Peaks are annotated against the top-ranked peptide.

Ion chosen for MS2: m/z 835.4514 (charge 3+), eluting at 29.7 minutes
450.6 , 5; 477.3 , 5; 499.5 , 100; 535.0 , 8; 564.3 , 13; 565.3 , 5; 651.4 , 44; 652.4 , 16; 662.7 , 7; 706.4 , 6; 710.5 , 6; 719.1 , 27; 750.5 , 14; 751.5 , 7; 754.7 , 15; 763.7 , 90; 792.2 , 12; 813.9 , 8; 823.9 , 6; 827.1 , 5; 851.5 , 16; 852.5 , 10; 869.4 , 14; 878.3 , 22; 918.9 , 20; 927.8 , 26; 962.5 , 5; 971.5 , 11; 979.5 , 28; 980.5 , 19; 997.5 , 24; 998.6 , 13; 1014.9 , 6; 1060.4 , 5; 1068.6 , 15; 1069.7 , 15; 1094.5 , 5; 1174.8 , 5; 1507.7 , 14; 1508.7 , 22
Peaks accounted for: y2 +TK(tmt) 477.3 | y3 +S 564.3 | y4 +S 651.4 | y5 +V 750.5 | y6 +T 851.5 | y8 +GA 979.5 | y9 +N(deam) 1094.5 | y13++ 719.1 | y14 +A 1507.7 | b8 997.5 | b8++ 499.5 | b9 +A 1068.6 | b9++ 535.0 | b14++ 763.7 | b15++ +G 792.2 | b17++ +AT 878.3 | b18++ +V 927.8 | b19++ +S 971.5 | y14++ or b14-H2O++ 754.7 | b17-H2O++ or b17-NH3++ 869.4 | y5 M+1 751.5 | y6 M+1 852.5 | b8 M+1 998.6
Ranked matches:
1. (tmt)-RPVSGVGDAPGTSN(deam)GATVSSTK(tmt) (strong, 90%)
Calculated monoisotopic mass: 2503.3284 Da
Share of listed intensity explained: 77%
Backbone bonds with an ion: 10 of 21
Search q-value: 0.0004
Source protein: Zinc finger protein 592 (ZNF592, Q92610)
Taxon: Homo sapiens
Residues whose order the peaks leave open: R1-D8, P10-S13, T21-K22

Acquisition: The sample was obtained from Homo sapiens. The proteins underwent trypsin digestion. Mass spectrometer: Orbitrap Fusion Lumos. Fragmentation method: CID. Fragments were measured at unit resolution, so match them within 0.5 m/z.